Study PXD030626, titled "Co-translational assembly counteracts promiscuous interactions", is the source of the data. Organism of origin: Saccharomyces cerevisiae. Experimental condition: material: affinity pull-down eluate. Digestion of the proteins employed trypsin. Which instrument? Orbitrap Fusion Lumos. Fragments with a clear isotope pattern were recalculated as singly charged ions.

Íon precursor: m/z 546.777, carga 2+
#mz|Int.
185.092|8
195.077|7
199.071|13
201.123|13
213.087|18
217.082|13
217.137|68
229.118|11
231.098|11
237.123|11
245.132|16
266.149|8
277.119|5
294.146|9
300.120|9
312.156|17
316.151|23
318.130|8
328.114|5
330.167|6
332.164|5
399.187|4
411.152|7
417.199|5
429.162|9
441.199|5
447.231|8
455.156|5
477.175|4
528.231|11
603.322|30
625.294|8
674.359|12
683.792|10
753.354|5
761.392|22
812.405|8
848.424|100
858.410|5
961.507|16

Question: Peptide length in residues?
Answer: Length: 11 residues.

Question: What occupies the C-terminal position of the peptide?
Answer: R = arginine.

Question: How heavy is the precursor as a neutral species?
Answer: Computed: 1091.539 Da. Method: (m/z − 1.00728) × 2.

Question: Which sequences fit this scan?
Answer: MLSSAGVNSAR [99%]

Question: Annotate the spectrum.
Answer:
447.231  y(4)
603.322  y(6) +GV
674.359  y(7) +A
761.392  y(8) +S
848.424  y(9) +S
961.507  y(10) +L
245.132  b(2) +ML
332.164  b(3) +S
217.137  a(2)
201.123  int(LS)

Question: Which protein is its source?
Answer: Protein transport protein SFT2 (SFT2, P38166), residues 200 to 210.

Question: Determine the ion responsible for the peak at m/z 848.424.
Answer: That's y(9) at m/z 848.424, in other words the last 9 residues (SSAGVNSAR), charge 1+.

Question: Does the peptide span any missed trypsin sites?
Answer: No missed sites.